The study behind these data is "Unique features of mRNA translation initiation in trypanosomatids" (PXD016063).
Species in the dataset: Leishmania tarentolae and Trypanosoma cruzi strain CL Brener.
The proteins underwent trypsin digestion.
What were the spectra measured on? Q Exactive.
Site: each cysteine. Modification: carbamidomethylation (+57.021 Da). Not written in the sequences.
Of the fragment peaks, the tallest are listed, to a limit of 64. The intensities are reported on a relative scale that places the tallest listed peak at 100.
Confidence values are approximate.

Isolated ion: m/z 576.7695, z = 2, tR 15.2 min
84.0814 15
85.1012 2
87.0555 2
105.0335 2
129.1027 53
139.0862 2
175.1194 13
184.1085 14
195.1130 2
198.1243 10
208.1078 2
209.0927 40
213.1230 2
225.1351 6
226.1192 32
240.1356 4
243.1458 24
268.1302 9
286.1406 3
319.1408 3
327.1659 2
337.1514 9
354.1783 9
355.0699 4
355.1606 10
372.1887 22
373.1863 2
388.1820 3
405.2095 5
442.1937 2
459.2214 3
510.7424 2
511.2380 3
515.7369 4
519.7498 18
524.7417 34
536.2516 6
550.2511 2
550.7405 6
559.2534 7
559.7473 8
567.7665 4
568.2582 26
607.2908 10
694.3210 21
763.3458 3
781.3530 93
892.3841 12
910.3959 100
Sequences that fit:
* NKESSAMTER - very strong, 99%
Elemental formula: C44H77N15O19S | Calculated monoisotopic mass: 1151.5241 Da | Intensity explained: 66% | Bond coverage: 8 of 9 | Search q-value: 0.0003 | Neutral mass: 1151.524 Da | Order not fixed by the main ion series: T8-E9
Ion assignments:
m/z 84.0814: imm. K-NH3
m/z 87.0555: a1
m/z 175.1194: y1
m/z 225.1351: b2-H2O
m/z 226.1192: b2-NH3
m/z 243.1458: b2
m/z 354.1783: b3-H2O
m/z 355.1606: b3-NH3
m/z 372.1887: b3
m/z 388.1820: y3-NH3
m/z 405.2095: y3
m/z 442.1937: b4-NH3
m/z 459.2214: b4
m/z 510.7424: y9-H2O^2
m/z 511.2380: y9-NH3^2
m/z 519.7498: y9^2
m/z 536.2516: y4
m/z 567.7665: prec-H2O^2
m/z 568.2582: prec-NH3^2
m/z 607.2908: y5
m/z 694.3210: y6
m/z 763.3458: y7-H2O
m/z 781.3530: y7
m/z 892.3841: y8-H2O
m/z 910.3959: y8